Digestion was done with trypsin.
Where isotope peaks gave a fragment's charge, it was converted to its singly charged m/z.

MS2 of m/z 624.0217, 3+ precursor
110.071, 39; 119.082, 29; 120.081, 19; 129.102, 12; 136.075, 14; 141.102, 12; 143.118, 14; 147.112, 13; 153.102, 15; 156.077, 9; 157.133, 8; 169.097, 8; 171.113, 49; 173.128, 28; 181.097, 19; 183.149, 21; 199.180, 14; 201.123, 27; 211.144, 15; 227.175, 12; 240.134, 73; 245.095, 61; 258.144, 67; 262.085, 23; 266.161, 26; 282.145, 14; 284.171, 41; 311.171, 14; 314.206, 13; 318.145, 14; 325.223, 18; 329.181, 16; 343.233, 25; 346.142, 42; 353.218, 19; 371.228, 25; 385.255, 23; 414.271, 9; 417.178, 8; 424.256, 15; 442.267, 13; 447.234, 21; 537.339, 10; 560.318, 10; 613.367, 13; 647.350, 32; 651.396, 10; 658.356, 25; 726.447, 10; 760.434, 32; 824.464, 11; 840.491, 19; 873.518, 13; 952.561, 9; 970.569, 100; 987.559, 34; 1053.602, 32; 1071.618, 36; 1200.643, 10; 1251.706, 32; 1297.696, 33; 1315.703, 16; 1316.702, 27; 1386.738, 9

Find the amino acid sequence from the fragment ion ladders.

The neutral mass calculated from the precursor m/z 624.0217 and charge 3+ is 1869.043 Da.

y series, reading in from the C-terminus, initial value water plus a proton (19.018):
y1 147.112: +128.094 = K
y2 284.171: +137.059 = H
y3 447.234: +163.063 = Y
y4 560.318: +113.084 = L/I
y5 647.350: +87.032 = S
y6 760.434: +113.084 = L/I
y7 873.518: +113.084 = L/I
y8 970.569: +97.051 = P
y9 1071.618: +101.049 = T
y11 1315.703: +244.085 = a gap consistent with D + E, or M(+15.99) + P
y12 1386.738: +71.035 = A
Subtract the last y ion from the whole peptide (MH+): 483.31 = a gap, not read here

From a start of one proton (1.007), the b ions read from the N-terminal end:
b2 171.113: +170.106 = a gap consistent with A + V, or G + L/I
b3 258.144: +87.031 = S
b4 371.228: +113.084 = L/I

Joining the ladders at b 371.228 and y 1386.738: 113.09 = L/I

Together the steps give {170.106}SLLA{244.085}TPLLSLYHK, with each open stretch written as its mass. Mass does not tell L from I, so L stands for either.

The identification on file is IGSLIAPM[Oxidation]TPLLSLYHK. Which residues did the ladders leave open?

- IG: calculated 170.106, observed 170.106
- PM[Oxidation]: calculated 244.088, observed 244.085
Whole peptide: calculated 1869.043 Da, measured 1869.043.

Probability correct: 99%
Explained peaks:
mz,ion
147.11,y1
284.17,y2
447.23,y3
560.32,y4
647.35,y5
760.43,y6
873.52,y7
970.57,y8
1071.62,y9
1315.70,y11
658.36,y11 2+
1386.74,y12
171.11,b2
258.14,b3
371.23,b4
129.10,y1-H2O
266.16,y2-H2O
952.56,y8-H2O
1053.60,y9-H2O
1200.64,y10-H2O
1251.71,y11-CH4SO
1297.70,y11-H2O
153.10,b2-H2O
240.13,b3-H2O
353.22,b4-H2O
537.34,b6-H2O
143.12,a2
343.23,a4
141.10,int(AP-CO)
169.10,int(AP)
173.13,int(SL-CO)
183.15,int(PL-CO)
199.18,int(LI-CO)
201.12,int(SL)
211.14,int(PL)
227.18,int(LI)
245.10,int(PM[Oxidation])
314.21,int(SLI)
346.14,int(PM[Oxidation]T)
417.18,int(APM[Oxidation]T)
110.07,immonium H
136.08,immonium Y